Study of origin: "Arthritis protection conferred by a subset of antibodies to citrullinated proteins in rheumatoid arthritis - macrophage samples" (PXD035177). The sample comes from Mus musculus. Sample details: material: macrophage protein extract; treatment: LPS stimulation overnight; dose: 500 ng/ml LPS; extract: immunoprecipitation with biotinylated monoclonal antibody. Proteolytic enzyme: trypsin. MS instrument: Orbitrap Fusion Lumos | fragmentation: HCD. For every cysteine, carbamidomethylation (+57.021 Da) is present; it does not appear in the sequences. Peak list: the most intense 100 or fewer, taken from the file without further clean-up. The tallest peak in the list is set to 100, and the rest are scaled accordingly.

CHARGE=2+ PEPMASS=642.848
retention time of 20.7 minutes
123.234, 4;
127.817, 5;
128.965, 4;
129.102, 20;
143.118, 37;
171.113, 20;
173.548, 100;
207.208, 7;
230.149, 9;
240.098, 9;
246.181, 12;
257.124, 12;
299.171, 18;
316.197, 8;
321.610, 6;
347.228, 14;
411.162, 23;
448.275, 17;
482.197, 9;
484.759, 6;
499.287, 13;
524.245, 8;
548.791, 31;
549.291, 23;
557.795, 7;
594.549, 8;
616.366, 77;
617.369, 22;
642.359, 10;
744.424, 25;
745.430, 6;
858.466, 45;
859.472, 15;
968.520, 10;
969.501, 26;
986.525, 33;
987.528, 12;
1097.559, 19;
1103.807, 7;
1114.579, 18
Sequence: AVQQNGAPATTKV
P(correct): 0.99
Also possible: -
Mods: none
Formula: C54H93N17O19
Monoisotopic mass: 1283.6834 Da
Explained intensity: 71%
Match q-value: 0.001
Protein: Very long chain fatty acid elongase 1 (Elovl1, Q9JLJ5)
Residues: 264-276
Organism: Mus musculus
Observed mass: 1283.681 Da
Termini: one end was not made by the enzyme
Order taken from the database: A1-V2, G6-A7, P8-A9, K12-V13
Peak annotations: y2 246.18 | y3 347.23 | y4 448.28 | y6 616.37 | y8 744.42 | y9 858.47 | y10 986.53 | y11 1114.58 | y11 2+ 557.80 | b2 171.11 | b3 299.17 | y10-H2O 968.52 | y10-NH3 969.50 | y10-H2O 2+ 484.76 | y11-NH3 1097.56 | y11-H2O 2+ 548.79 | b5-NH3 524.25 | a2 143.12 | int TK 230.15 | int QQ 257.12 | int PATTK 499.29 | y11-H2O 2+ isotope 549.29 | y6 isotope 617.37 | y8 isotope 745.43 | y9 isotope 859.47 | y10 isotope 987.53